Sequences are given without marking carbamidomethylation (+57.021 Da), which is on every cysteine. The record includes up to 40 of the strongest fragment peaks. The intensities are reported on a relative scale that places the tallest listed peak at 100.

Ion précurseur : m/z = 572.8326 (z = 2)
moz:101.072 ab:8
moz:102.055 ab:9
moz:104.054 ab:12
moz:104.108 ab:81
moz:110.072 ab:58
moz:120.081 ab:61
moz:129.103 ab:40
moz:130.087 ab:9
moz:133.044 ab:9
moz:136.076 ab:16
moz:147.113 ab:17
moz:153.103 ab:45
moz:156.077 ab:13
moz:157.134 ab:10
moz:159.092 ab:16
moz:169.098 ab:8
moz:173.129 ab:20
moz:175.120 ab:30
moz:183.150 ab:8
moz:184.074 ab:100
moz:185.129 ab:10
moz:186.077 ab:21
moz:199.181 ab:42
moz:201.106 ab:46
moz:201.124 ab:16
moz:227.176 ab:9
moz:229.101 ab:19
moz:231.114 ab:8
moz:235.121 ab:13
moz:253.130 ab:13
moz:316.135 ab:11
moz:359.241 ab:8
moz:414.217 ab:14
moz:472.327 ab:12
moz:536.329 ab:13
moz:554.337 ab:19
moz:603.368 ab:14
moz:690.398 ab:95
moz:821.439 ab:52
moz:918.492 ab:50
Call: LLPMSMLALR
Certainty: 99%
Elemental formula: C51H93N13O12S2; Theoretical neutral mass: 1143.6508 Da; Bonds covered: 7 of 9; Taxon: Neurospora crassa; Order not shown by the fragments: A8-L9
Marked peaks: 690.398: y6; 821.439: y7; 918.492: y8; 199.181: a2; 175.120: y1; 603.368: y5; 104.054: immonium M; 472.327: y4; 316.135: int PMS; 227.176: b2; 359.241: y3

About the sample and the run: The sample analysed here came from Neurospora crassa. The sample: strain: FGSC 2489; genotype: wild type; medium: Vogel's salts, pre-grown on 2% sucrose; treatment: cellobiose; dose: 0.5%; time: 2 minute. Enzyme: trypsin. Instrument used: Q Exactive.